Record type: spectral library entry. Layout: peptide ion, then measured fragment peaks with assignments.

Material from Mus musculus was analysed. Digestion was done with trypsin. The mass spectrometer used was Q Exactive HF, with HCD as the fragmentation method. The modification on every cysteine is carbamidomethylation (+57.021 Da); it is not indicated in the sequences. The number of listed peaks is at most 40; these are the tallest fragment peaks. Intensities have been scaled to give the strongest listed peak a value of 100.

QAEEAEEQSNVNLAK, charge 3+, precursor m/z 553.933
BEGIN PEAKS
129.0662  22.3,
129.1028  22.6 (y1-H2O+),
130.0499  23.4,
147.1130  27.7 (y1+),
155.0821  22.1,
182.0920  21.0 (b2-H2O+),
183.0767  25.9 (b2-NH3+),
200.1036  12.5 (b2+),
201.0866  30.2 (AE internal),
214.1186  12.3 (NV internal),
218.1503  43.7 (y2+),
228.1344  11.6 (NL internal),
240.0977  29.5,
241.0813  47.7 (EE-H2O internal),
259.0917  29.2 (EE internal),
303.9344  11.0,
311.1360  17.8 (b3-H2O+),
312.1193  52.5 (b3-NH3+),
329.1463  27.3 (b3+),
330.1303  35.7 (AEE internal),
331.2353  19.4 (y3+),
412.1837  13.5,
423.1523  13.5,
428.2435  18.6,
440.1761  27.6 (b4-H2O+),
441.1639  31.1 (b4-NH3+),
445.2772  42.8 (y4+),
458.1902  19.4 (b4+),
511.2091  36.5,
512.2030  16.1 (b5-NH3+),
529.2236  31.1 (b5+),
544.3463  40.4 (y5+),
640.2568  27.6 (b6-H2O+),
658.2688  32.2 (b6+),
658.3896  37.5 (y6+),
728.3964  11.2 (y7-NH3+),
745.4202  100.0 (y7+),
769.3026  18.9 (b7-H2O+),
856.4542  22.6 (y8-NH3+),
873.4789  19.2 (y8+)
END PEAKS
ID confidence: 99%

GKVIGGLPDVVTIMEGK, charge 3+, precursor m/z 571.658
BEGIN PEAKS
129.1021  49.2 (y1-H2O+),
136.0756  9.1,
147.1125  11.9 (y1+),
170.0920  16.9,
173.1280  8.0 (VT-CO internal),
185.0922  7.5 (PD-CO internal),
186.1235  21.5 (b2+),
187.1437  19.6 (TI-CO internal),
201.1222  14.0 (VT internal),
204.1337  39.8 (y2+),
213.0865  48.4 (PD internal),
215.1386  12.5 (TI internal),
230.1132  10.0,
261.1550  22.2,
267.1808  8.7 (b3-H2O+),
312.1538  19.2 (PDV internal),
313.2218  8.2,
315.1663  25.0 (y3-H2O+),
333.1757  27.3 (y3+),
389.2501  16.5,
398.2758  8.3 (b4+),
464.2164  57.8 (y4+),
502.3325  13.0,
512.3235  17.3 (b6+),
573.3704  31.6,
577.3004  33.0 (y5+),
578.3115  9.2,
597.4028  9.6 (a7+),
607.3888  7.7 (b7-H2O+),
625.4017  46.5 (b7+),
678.3475  100.0 (y6+),
686.4567  12.5,
759.3982  9.6 (y7-H2O+),
777.4169  48.9 (y7+),
823.4576  9.9,
837.4804  49.6 (b9+),
876.4838  10.9 (y8+),
936.5527  48.4 (b10+),
991.5104  12.2 (y9+),
1088.5621  7.4 (y10+)
END PEAKS
ID confidence: 99%

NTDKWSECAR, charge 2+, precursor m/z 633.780
BEGIN PEAKS
129.1022  100.0,
141.1020  13.5,
159.0917  6.8 (W immonium),
169.0970  17.4,
175.1192  6.2 (y1+),
188.1027  8.0 (a2+),
198.1239  5.9,
216.0978  13.2 (b2+),
216.1341  18.6,
226.1179  7.0,
232.1401  33.5,
244.1291  9.5,
297.1930  8.3,
298.1551  16.7,
337.1871  5.8,
406.1880  8.2 (y3+),
464.2704  10.4,
464.7713  20.5,
465.2799  8.7,
468.7246  8.4 (y7++),
507.2930  6.8,
517.2776  11.2,
525.7822  15.7,
548.8149  13.9,
562.9479  13.5,
622.2613  38.7 (y5+),
625.2706  12.7 (parent-NH3++),
625.7628  5.9,
630.3539  16.3,
759.3997  24.3,
808.3395  64.2 (y6+),
822.3979  20.3,
848.4493  10.5,
922.4616  52.3,
927.5311  8.0,
928.5339  13.5,
936.4338  13.0 (y7+),
950.4911  10.3,
1050.5522  13.8,
1051.4587  13.6 (y8+)
END PEAKS
ID confidence: 99%